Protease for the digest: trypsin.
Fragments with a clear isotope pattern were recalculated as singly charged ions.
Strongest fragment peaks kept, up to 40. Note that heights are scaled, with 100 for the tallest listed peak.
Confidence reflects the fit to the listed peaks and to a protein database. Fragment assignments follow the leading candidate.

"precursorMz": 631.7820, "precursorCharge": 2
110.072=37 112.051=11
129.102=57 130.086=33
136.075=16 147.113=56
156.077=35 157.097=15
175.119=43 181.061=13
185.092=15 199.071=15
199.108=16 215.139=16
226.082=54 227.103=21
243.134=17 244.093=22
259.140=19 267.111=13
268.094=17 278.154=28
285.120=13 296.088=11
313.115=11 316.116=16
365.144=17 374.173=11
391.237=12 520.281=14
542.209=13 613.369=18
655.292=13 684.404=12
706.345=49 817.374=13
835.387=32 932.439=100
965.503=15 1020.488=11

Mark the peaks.
129.102 → y1-18
130.086 → y1-17
147.113 → y1
157.097 → internal-SP-28
185.092 → internal-SP
199.108 → internal-PE-28
215.139 → internal-EL-28
226.082 → b2-18
227.103 → internal-PE
243.134 → internal-EL
244.093 → b2
278.154 → y2
313.115 → b3-18
316.116 → internal-EGE
374.173 → internal-ELM
391.237 → y3
520.281 → y4
542.209 → internal-PEGEE
655.292 → internal-PEGEEL
706.345 → y6
817.374 → y7-18
835.387 → y7
932.439 → y8

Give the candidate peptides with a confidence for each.
ENSPEGEELMK (99%)

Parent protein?
Regulatory protein zeste (SFRICE_000716, A0A2H1WJI6, Spodoptera frugiperda), residues 237 to 247; the same sequence is also encoded elsewhere (other genes: 2).